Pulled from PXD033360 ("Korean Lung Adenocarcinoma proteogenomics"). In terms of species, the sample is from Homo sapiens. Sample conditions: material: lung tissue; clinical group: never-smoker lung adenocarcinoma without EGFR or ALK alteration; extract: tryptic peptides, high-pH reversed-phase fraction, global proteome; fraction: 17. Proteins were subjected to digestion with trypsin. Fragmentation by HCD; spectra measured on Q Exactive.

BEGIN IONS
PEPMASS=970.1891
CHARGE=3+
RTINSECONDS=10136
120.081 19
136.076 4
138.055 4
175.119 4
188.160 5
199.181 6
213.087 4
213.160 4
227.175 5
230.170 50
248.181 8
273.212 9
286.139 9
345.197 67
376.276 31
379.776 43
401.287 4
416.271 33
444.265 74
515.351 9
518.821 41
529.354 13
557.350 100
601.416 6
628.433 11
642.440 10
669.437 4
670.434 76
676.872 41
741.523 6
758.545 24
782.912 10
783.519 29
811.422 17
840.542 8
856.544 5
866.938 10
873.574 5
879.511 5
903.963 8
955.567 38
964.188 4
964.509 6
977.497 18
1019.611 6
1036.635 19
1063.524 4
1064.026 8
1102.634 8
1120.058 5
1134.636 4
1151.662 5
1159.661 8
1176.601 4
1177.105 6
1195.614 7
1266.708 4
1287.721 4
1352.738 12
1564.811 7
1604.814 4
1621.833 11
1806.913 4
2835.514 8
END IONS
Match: (+229.16)-DVIILGDFGQGPDSNDYDILRK(+229.16) 0.99
Mods: a TMT 6/10/11-plex tag on the N-terminus and a TMT 6/10/11-plex tag on K22; Chemical formula: C124[13C]8H208N30[15N]2O41; Calculated monoisotopic mass: 2907.5384 Da; Explained intensity: 93%; Cleavages seen: 17 of 21; Species: Homo sapiens; Observed mass: 2907.545 Da
What each peak is: 120.081 is imm F, 136.076 is imm Y, 199.181 is int(II-CO), 213.087 is int(PD), 213.160 is int(VI), 227.175 is int(II), 230.170 is tag ion, 286.139 is int(LGD), 345.197 is b1, 376.276 is y1, 379.776 is y4(2+), 416.271 is a2, 444.265 is b2, 515.351 is y2-NH3, 518.821 is y6(2+), 529.354 is a3, 557.350 is b3, 628.433 is y3-NH3, 642.440 is a4, 670.434 is b4, 676.872 is y9(2+), 741.523 is y4-NH3, 758.545 is y4, 782.912 is y11(2+), 783.519 is b5, 811.422 is y12(2+), 840.542 is b6, 856.544 is y5-NH3, 866.938 is y13-NH3(2+), 873.574 is y5, 903.963 is y14(2+), 955.567 is b7, 964.188 is prec-H2O(3+), 964.509 is prec-NH3(3+), 977.497 is y15(2+), 1019.611 is y6-NH3, 1036.635 is y6, 1063.524 is y17(2+), 1064.026 is y17(2+)+i, 1102.634 is b8, 1120.058 is y18(2+), 1134.636 is y7-NH3, 1151.662 is y7, 1159.661 is b9, 1176.601 is y19(2+), 1177.105 is y19(2+)+i, 1287.721 is b10, 1352.738 is y9, 1564.811 is y11, 1604.814 is y12-NH3, 1621.833 is y12, 1806.913 is y14